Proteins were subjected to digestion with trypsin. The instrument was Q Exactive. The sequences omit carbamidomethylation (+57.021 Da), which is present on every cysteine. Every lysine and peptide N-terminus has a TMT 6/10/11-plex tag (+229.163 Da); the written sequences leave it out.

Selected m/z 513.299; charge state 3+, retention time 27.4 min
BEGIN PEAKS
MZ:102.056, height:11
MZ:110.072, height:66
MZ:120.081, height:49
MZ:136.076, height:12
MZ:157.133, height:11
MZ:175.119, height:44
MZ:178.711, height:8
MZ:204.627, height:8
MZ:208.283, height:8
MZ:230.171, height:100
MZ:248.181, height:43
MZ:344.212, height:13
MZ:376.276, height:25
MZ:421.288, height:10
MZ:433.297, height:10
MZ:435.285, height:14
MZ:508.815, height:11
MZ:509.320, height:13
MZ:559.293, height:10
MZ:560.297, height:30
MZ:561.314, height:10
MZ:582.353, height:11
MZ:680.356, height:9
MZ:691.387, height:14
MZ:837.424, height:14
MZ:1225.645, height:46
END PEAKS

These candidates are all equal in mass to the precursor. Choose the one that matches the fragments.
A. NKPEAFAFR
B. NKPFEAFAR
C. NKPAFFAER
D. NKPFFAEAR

Option: C; peptide: NKPAFFAER.

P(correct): 99%
Marked peaks:
immonium E	102.06
immonium F	120.08
y1	175.12
whole tag	230.17
b1	344.21
b4^2	435.29
b5^2	508.82
b5^2 isotope	509.32
b6^2	582.35
y7	837.42